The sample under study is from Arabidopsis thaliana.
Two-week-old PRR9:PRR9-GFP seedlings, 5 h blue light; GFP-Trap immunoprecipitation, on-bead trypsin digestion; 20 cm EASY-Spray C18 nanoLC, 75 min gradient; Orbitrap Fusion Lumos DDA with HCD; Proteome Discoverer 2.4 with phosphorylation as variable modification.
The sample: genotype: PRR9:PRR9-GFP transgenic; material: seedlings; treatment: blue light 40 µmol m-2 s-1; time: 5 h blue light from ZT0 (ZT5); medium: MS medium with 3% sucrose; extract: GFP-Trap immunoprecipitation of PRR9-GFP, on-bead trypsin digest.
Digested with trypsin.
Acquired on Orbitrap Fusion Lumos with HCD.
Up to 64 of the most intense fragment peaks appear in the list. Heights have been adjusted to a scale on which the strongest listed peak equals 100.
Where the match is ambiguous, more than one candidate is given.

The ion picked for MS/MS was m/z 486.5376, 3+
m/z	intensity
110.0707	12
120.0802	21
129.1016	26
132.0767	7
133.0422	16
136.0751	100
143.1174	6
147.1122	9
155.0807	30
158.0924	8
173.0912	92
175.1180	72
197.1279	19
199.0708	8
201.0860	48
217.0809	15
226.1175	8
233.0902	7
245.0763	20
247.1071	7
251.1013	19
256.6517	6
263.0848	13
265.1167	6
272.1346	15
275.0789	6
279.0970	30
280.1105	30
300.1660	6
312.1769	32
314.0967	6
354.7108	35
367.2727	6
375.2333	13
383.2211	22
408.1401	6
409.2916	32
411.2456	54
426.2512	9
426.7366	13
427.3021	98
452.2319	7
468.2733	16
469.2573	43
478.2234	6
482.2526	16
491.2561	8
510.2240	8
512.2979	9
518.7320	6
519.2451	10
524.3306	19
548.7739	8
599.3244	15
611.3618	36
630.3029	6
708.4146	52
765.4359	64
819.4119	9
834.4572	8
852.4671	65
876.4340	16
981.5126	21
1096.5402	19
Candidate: C(+57.02)FNC(+57.02)GGYSHSLR (99%)
Modifications: carbamidomethylation on C1 and carbamidomethylation on C4 | Calculated mass: 1456.5976 Da | Matched intensity: 24% | Precursor neutral mass: 1456.591 Da
Interpreted peaks:
m/z 110.0707: imm H
m/z 120.0802: imm F
m/z 133.0422: a1+
m/z 136.0751: imm Y
m/z 158.0924: y1-NH3+
m/z 175.1180: y1+
m/z 256.6517: y4++
m/z 275.0789: internal C(+57.02)GG
m/z 280.1105: a2+
m/z 300.1660: y5++
m/z 375.2333: y3+
m/z 510.2240: y9-NH3++
m/z 512.2979: y4+
m/z 518.7320: y9++
m/z 599.3244: y5+
m/z 819.4119: y7+
m/z 876.4340: y8+
Likely interfering peptide: AEYDESGPSIVHR, charge 3, m/z 487.23; its peaks: b2+ 201.0860, y2+ 312.1769, y3+ 411.2456, y4+ 524.3306, y5+ 611.3618, y6+ 708.4146, y7+ 765.4359, y8+ 852.4671, y9+ 981.5126, y10+ 1096.5402